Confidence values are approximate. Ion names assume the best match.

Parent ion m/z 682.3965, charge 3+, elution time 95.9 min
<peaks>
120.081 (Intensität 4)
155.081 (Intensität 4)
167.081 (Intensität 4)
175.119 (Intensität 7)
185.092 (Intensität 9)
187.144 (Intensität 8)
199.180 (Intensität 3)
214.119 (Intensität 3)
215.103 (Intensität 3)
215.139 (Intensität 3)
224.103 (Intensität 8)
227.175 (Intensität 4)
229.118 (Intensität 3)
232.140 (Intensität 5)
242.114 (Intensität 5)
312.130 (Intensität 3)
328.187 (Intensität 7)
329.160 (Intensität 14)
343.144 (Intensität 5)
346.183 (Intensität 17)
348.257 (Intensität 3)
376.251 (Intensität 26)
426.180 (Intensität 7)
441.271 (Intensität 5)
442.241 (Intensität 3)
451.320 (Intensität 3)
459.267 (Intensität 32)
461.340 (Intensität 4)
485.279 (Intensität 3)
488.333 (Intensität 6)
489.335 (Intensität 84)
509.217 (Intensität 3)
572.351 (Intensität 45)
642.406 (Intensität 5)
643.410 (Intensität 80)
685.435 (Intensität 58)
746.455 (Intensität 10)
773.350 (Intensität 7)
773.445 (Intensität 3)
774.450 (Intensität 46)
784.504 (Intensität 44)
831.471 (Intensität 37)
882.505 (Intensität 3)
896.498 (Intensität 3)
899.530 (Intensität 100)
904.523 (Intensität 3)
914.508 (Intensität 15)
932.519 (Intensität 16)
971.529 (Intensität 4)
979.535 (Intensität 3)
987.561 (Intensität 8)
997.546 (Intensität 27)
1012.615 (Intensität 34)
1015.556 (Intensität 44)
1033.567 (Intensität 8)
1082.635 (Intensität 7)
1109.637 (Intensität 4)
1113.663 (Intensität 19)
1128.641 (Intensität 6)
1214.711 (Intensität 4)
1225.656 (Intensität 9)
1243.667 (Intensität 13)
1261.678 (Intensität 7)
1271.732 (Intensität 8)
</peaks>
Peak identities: 175.119 y1 | 232.140 y2 | 346.183 y3 | 459.267 y4 | 572.351 y5 | 685.435 y6 | 784.504 y7 | 899.530 y8 | 1012.615 y9 | 1113.663 y10 | 1214.711 y11 | 1271.732 y12 | 376.251 b1 | 489.335 b2 | 643.410 b4 | 774.450 b5 | 831.471 b6 | 932.519 b7 | 1033.567 b8 | 1261.678 b10 | 329.160 y3-17 | 442.241 y4-17 | 882.505 y8-17 | 914.508 b7-18 | 1015.556 b8-18 | 1128.641 b9-18 | 1243.667 b10-18 | 348.257 a1 | 461.340 a2 | 746.455 a5 | 904.523 a7 | 155.081 internal PG | 187.144 internal TI-28 | 199.180 internal IL-28 | 215.103 internal DV | 215.139 internal TI | 227.175 internal IL | 229.118 internal ID | 328.187 internal IDV | 343.144 internal PGMG | 441.271 internal IDVI
Possible identities:
#1 [TMTpro]-ALPGMGTTIDVILINGR - 99%
Mods: a TMTpro tag on the N-terminus; Formula: C84[13C]7H158N22[15N]2O26S; Precursor mass error: +0.1 ppm; Cleavages seen: 15 of 16; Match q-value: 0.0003; Observed mass: 2044.168 Da; Order taken from the database: P3-G4

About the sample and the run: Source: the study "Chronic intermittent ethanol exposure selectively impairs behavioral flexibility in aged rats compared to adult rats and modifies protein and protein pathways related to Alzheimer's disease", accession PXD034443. Sample species: Rattus norvegicus. Sample details: material: hippocampus; time: young adult (8 weeks old at start); tmt mix: ethanol gavage and water gavage rats; fraction: 15. enzyme=trypsin. Analysis was carried out on Q Exactive HF.